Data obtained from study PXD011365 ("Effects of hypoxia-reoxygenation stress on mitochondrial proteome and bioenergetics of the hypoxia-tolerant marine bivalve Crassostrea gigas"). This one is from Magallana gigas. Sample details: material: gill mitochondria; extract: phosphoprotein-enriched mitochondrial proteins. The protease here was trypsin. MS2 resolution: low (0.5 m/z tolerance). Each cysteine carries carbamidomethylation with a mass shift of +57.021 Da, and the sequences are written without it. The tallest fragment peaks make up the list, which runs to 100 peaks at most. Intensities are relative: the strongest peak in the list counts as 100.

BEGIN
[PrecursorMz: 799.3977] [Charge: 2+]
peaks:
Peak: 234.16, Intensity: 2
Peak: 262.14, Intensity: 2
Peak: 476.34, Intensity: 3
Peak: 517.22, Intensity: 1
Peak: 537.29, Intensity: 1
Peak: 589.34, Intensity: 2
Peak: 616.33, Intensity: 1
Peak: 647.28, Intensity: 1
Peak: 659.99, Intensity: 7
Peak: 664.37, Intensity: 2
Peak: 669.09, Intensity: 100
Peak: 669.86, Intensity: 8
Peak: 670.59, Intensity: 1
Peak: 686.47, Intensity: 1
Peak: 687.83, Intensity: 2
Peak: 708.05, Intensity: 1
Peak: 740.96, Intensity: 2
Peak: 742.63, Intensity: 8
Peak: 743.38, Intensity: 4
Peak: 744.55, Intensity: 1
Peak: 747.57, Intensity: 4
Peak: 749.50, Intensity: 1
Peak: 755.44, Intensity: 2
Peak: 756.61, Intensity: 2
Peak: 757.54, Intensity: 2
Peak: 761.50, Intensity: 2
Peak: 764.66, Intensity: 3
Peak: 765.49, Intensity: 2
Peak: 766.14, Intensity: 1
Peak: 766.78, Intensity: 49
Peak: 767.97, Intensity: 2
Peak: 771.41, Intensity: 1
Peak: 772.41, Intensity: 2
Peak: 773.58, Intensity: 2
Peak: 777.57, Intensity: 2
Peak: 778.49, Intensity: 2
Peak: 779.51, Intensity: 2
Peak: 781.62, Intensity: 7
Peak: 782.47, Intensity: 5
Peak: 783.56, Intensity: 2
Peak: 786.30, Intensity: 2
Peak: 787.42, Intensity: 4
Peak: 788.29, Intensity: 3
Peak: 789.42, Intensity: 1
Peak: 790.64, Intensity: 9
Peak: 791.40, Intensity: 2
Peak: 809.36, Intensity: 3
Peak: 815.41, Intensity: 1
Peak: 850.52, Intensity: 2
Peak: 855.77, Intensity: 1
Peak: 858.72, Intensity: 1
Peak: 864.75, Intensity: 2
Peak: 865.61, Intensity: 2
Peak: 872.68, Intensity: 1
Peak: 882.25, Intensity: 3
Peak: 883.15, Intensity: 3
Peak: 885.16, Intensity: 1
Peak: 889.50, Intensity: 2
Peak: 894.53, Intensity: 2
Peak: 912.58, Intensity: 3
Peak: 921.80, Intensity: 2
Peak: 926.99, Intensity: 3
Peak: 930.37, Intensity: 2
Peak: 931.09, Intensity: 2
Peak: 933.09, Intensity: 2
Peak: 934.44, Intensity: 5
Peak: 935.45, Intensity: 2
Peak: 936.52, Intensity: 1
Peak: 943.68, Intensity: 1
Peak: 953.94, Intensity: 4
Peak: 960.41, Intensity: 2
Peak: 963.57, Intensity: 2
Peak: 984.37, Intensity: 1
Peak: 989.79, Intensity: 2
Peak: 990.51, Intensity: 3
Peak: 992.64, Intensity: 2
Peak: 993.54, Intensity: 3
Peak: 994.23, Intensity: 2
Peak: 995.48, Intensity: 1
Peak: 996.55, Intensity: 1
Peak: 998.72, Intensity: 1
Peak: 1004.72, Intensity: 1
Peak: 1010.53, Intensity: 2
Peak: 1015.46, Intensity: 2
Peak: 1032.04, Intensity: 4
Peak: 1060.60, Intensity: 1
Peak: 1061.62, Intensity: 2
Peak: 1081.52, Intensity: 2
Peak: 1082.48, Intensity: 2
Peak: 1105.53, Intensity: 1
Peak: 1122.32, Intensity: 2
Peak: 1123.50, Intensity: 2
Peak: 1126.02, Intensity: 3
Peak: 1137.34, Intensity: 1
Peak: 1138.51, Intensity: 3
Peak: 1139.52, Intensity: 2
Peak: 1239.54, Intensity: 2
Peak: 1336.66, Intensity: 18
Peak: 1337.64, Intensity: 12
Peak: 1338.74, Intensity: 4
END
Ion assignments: 476.34 y4, 934.44 y8, 1081.52 y9 +F, 1138.51 y10 +G, 1336.66 y12 +PT, 669.09 y12^2, 742.63 y13^2 +F, 1122.32 b10, 786.30 y7-NH3, 882.25 a8, 790.64 parent-H2O^2, 935.45 y8 M+1, 1082.48 y9 M+1, 1123.50 b10 M+1, 1139.52 y10 M+1, 1337.64 y12 M+1
Sequence: NFPTGFMDVISIEK
Estimated probability: 0.99
Formula: C73H112N16O22S
Monoisotopic mass: 1596.7858 Da
Mass error: -3.1 ppm
Cleavages seen: 6 of 13
Observed mass: 1596.781 Da